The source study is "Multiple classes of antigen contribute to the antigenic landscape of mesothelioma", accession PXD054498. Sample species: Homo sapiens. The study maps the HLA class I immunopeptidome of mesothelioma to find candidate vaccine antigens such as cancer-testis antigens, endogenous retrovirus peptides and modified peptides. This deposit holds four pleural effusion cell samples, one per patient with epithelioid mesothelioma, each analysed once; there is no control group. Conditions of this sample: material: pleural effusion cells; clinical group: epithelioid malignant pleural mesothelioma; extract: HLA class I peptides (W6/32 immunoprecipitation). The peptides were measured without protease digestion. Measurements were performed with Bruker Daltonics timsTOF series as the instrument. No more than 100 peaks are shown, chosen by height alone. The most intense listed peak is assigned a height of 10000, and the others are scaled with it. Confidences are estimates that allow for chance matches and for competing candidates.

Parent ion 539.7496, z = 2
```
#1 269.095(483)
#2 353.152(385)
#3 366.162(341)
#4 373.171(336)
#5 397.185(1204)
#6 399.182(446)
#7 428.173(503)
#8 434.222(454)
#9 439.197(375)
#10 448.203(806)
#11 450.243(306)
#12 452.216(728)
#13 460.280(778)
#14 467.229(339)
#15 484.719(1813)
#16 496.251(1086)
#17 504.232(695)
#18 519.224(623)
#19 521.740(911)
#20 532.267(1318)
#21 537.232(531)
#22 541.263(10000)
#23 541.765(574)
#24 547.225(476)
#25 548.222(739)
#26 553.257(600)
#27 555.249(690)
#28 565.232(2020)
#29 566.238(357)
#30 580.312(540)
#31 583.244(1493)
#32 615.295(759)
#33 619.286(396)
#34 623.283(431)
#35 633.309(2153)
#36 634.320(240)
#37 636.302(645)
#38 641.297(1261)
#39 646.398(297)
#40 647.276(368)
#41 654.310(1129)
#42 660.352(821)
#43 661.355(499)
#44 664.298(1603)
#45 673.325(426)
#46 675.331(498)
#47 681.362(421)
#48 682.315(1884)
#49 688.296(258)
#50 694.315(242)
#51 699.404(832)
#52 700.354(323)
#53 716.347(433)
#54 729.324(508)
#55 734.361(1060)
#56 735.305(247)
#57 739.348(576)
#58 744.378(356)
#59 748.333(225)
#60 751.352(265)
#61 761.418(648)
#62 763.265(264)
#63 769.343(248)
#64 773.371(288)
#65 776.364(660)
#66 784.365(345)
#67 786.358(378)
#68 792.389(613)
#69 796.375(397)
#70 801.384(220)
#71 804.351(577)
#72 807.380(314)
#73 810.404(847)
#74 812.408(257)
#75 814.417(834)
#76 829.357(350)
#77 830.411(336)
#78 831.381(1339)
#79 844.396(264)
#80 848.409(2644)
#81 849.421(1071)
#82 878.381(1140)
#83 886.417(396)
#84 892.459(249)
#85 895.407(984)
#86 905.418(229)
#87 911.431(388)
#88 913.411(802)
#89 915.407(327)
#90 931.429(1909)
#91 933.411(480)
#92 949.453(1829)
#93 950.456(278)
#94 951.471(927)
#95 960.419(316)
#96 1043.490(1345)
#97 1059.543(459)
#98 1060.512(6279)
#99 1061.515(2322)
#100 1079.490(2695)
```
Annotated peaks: 269.095: y2 +CF; 397.185: y3 +K; 496.251: y4 +V; 633.309: y5 +H; 734.361: y6 +T; 848.409: y7 +N; 949.453: y8 +T; 583.244: b5; 682.315: b6 +V; 810.404: b7 +K; 913.411: b8 +C; 716.347: y6-H2O; 830.411: y7-H2O; 831.381: y7-NH3; 931.429: y8-H2O; 428.173: b4-H2O; 565.232: b5-H2O; 664.298: b6-H2O; 792.389: b7-H2O; 895.407: b8-H2O; 448.203: b8-H2O++; 555.249: a5; 654.310: a6; 353.152: internal NTH; 452.216: internal NTHV; 566.238: b5-H2O M+1; 634.320: y5 M+1; 849.421: y7 M+1; 950.456: y8 M+1
First choice: ETNTHVKCF - 99%
Molecular formula: C46H71N13O15S
Monoisotopic mass: 1077.4913 Da
Precursor mass error: -6.2 ppm
From protein: Tropomodulin-3 (TMOD3, Q9NYL9)
Organism: Homo sapiens